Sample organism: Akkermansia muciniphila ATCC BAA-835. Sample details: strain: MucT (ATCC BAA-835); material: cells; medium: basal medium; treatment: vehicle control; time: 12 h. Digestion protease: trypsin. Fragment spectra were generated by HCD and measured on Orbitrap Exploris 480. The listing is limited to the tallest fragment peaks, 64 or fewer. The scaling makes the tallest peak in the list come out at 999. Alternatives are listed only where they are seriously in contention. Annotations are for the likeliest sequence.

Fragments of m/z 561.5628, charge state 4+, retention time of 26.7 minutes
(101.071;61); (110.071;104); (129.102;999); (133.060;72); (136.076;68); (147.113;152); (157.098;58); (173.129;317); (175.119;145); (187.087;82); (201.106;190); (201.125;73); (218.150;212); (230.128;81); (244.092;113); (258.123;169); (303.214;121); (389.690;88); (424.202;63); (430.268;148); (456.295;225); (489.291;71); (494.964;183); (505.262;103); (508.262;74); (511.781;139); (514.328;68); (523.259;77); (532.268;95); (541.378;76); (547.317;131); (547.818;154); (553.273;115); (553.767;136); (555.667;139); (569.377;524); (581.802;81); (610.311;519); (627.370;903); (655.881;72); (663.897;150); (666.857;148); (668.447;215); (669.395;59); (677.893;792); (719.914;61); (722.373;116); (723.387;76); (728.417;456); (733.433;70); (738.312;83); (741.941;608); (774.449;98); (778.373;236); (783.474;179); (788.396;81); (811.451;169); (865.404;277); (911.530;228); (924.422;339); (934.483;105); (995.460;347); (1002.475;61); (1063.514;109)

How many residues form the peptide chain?
Number of residues: 21.

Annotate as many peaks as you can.
147.113 y1+ +K, 218.150 y2+ +A, 505.262 y5+ +TAD, 934.483 y9+, 532.268 y10++ +E, 581.802 y11++ +V, 610.311 y12++ +G, 666.857 y13++ +L, 788.396 y15++ +DQ, 456.295 b4+, 569.377 b5+ +I, 668.447 b6+ +V, 783.474 b7+ +D, 911.530 b8+ +Q, 129.102 y1-H2O+, 201.125 y2-NH3+, 523.259 y10-H2O++, 722.373 y14-NH3++, 811.451 b15-H2O++, 101.071 imm. Q

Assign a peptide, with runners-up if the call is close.
* VRSIIVDQLGVESDKVTADAK (very high, 99%)

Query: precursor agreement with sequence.
The expected m/z is 561.5615, making the error +2.3 ppm.

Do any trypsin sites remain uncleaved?
Count: 2. Location: after R2 and K15.

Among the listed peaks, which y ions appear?
y1, y2, y5, y9, y10, y11, y12, y13 and y15.